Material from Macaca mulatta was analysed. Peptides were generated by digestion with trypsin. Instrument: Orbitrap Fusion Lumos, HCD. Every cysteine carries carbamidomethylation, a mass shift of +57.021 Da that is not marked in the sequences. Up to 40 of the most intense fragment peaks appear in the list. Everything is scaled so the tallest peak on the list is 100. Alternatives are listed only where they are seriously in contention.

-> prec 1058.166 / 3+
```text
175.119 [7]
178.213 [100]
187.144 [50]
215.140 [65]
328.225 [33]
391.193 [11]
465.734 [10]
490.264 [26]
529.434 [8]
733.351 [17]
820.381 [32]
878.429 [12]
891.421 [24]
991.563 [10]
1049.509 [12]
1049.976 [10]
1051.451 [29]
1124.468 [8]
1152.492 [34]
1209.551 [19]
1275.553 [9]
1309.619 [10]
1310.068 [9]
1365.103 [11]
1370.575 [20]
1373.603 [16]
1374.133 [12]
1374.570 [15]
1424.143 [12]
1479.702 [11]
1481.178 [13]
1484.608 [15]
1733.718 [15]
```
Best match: TLLVEAEGIEQEKTFNSMTCASGADVSER
Match probability: 90%
Mods: only the fixed ones; Formula: C131H214N36O51S2; Calculated monoisotopic mass: 3171.4700 Da; Intensity explained: 57%; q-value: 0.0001; Species: Macaca mulatta
Peak identities: 175.12: y(1) | 187.14: a(2) | 215.14: b(2) | 328.23: b(3) | 391.19: y(3) | 490.26: y(4) | 733.35: y(7) | 820.38: y(8) | 891.42: y(9) | 1051.45: y(10) | 1152.49: y(11) | 1365.10: y(25)-NH3 2+ | 1370.58: y(13) | 1373.60: y(25) 2+ | 1484.61: y(14)